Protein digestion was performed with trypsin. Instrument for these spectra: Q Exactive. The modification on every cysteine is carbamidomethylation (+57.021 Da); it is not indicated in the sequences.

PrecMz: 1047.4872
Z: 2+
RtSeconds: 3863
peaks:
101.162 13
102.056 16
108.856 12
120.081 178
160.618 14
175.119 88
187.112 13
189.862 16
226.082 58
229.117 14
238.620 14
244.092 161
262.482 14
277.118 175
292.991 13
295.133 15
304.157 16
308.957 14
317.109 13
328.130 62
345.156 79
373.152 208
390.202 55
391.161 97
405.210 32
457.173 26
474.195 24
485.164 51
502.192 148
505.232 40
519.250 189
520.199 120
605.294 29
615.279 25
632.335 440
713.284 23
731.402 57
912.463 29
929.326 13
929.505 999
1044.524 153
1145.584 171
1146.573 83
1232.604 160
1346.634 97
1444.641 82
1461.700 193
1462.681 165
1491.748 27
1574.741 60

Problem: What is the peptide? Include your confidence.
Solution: ENFEIDNSTDPTVLNTER
Confidence in the match: very high, 99%
Could also be: none

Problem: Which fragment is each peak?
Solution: 102.056 a1, 120.081 imm F, 175.119 y1, 226.082 b2-H2O, 229.117 int. ID, 244.092 b2, 277.118 int. FE, 304.157 y2, 317.109 int. DNS, 373.152 b3-H2O, 390.202 int. FEI, 391.161 b3, 405.210 y3, 502.192 b4-H2O, 505.232 int. FEID, 519.250 y4, 520.199 b4, 615.279 b5-H2O, 632.335 y5, 731.402 y6, 912.463 y8-NH3, 929.505 y8, 1044.524 y9, 1145.584 y10, 1232.604 y11, 1346.634 y12, 1444.641 b13-H2O, 1461.700 y13, 1574.741 y14

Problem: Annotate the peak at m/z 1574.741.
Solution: At m/z 1574.741 the ion is y14, which denotes the last 14 residues (IDNSTDPTVLNTER), charge 1+.

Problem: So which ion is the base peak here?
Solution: Ion y8 is the peak at m/z 929.505: the last 8 residues (PTVLNTER), charge 1+.

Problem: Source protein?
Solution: Dynein heavy chain at 16F (Dhc16F, Q9VWZ3), residues 568 to 585.